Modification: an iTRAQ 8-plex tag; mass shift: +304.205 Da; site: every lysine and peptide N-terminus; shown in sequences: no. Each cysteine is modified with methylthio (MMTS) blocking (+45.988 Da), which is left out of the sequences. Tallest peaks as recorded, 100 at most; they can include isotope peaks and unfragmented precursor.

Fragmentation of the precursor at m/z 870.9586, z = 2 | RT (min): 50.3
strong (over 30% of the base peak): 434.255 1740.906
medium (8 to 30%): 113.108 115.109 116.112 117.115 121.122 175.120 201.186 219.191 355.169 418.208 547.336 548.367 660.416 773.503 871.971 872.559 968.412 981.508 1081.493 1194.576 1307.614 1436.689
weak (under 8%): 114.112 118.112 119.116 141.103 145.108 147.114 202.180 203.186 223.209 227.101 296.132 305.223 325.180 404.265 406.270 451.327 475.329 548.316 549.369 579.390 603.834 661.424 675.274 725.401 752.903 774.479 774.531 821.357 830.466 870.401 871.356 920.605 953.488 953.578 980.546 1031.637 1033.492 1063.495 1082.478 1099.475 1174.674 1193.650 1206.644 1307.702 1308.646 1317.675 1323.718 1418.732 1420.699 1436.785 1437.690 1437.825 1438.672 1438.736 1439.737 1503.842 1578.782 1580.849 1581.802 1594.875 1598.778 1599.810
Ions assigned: [(175.120, "y1 +R"), (418.208, "y3 +NE"), (968.412, "y8"), (1081.493, "y9 +L"), (1194.576, "y10 +I"), (434.255, "b1 +E"), (547.336, "b2 +L"), (660.416, "b3 +I"), (773.503, "b4 +L"), (1323.718, "b9"), (1063.495, "y9-18"), (1420.699, "b10-17"), (1740.906, "prec"), (113.108, "tag reporter"), (114.112, "tag reporter"), (115.109, "tag reporter"), (116.112, "tag reporter"), (117.115, "tag reporter"), (118.112, "tag reporter"), (119.116, "tag reporter"), (121.122, "tag reporter"), (661.424, "b3 M+1")]
Sequences that fit:
1. ELILFSNSDNER: 99%
Chemical formula: C68[13C]7H121N20[15N]O26
Mass error: +1.7 ppm
Backbone bonds with an ion: 6 of 11
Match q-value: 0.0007

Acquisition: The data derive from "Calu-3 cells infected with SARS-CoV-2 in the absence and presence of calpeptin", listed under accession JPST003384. The sample was sourced from Homo sapiens. The study examines how the proteome of the human lung adenocarcinoma cell line Calu-3 changes on SARS-CoV-2 infection. Infection was done with and without calpeptin, a cysteine protease inhibitor that acts on the viral protease Mpro and on host cathepsin L and calpain. Each sample was fractionated, apparently by cation exchange, and the fractions were analysed by LC-MS/MS. Experimental condition: strain: Calu-3; material: cells. Protein digestion was performed with trypsin. What were the spectra measured on? TripleTOF 5600.